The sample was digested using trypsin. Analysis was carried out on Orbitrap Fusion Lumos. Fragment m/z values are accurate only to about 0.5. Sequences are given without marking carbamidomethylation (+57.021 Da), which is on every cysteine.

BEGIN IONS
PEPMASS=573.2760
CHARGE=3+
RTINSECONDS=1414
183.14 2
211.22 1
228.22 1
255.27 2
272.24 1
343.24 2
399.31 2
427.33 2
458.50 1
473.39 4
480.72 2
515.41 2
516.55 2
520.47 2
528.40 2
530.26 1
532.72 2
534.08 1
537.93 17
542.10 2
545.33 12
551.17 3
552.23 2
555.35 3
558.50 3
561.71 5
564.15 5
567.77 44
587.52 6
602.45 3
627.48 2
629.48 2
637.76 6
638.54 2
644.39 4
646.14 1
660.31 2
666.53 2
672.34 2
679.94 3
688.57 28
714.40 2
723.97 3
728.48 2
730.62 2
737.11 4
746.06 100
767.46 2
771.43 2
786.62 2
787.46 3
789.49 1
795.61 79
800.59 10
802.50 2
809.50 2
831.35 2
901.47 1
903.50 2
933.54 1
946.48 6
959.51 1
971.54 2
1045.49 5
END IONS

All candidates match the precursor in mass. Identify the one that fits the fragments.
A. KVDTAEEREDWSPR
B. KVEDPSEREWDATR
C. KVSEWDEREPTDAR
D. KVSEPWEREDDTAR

A, i.e. KVDTAEEREDWSPR.

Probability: 0.99
Peak assignments:
343.24: b3
473.39: y7^2
537.93: y8^2
545.33: y4
587.52: b10^2
602.45: y9^2
637.76: y10^2
644.39: b6
660.31: y5
688.57: y11^2
723.97: b12^2
746.06: y12^2
771.43: y6-18
795.61: y13^2